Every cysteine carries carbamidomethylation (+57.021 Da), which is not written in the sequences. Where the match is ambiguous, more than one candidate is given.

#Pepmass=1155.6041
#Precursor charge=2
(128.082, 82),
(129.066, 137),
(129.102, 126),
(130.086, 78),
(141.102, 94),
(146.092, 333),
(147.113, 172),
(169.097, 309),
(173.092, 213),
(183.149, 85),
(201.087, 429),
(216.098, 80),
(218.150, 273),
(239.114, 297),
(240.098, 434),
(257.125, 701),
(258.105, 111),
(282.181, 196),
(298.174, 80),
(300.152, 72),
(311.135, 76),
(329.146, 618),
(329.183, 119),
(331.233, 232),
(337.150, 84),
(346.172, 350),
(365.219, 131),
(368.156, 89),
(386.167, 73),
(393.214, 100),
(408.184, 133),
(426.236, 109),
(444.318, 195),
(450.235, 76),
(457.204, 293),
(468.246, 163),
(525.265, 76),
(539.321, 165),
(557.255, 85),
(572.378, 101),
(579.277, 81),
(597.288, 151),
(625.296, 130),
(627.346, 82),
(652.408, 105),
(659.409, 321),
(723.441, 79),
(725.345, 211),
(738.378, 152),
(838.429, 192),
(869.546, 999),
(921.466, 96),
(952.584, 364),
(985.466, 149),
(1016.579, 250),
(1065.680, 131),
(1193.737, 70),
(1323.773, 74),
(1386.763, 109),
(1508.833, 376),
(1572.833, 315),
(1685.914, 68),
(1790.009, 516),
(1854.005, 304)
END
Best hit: AEQQPALGEEQIM(ox)PLSQLLAK
Probability: 0.99
Alternative assignments: none found
Elemental formula: C100H168N26O34S | Calculated monoisotopic mass: 2309.1937 Da | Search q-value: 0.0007
Fragment annotation: 129.102 [y1-H2O], 130.086 [y1-NH3], 141.102 [internal PA-CO], 147.113 [y1], 169.097 [internal PA], 173.092 [a2], 201.087 [b2], 216.098 [internal SQ], 218.150 [y2], 257.125 [internal QQ], 282.181 [internal PAL], 298.174 [internal PLS], 311.135 [b3-H2O], 329.146 [b3], 329.183 [internal LSQ], 331.233 [y3], 368.156 [internal EQQ-H2O], 386.167 [internal EQQ], 426.236 [internal PLSQ], 444.318 [y4], 457.204 [b4], 468.246 [internal PALGE], 539.321 [internal PLSQL], 572.378 [y5], 597.288 [internal PALGEE], 625.296 [b6], 652.408 [internal PLSQLL], 659.409 [y6], 738.378 [b7], 869.546 [y8], 952.584 [y9-CH4SO], 1016.579 [y9], 1386.763 [y12], 1508.833 [y14-CH4SO], 1572.833 [y14], 1685.914 [y15], 1790.009 [y17-CH4SO], 1854.005 [y17]

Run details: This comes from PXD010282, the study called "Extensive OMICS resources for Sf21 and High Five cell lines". Organisms in this study: Spodoptera frugiperda and Trichoplusia ni. Conditions of this sample: strain: Sf21; material: cells; extract: tryptic peptides, high pH reversed-phase prefractionated; method: MaxQuant Andromeda peak list, HCD FTMS. Enzyme: trypsin. The peak lists were processed by MaxQuant, which moves fragments of known charge to their 1+ m/z.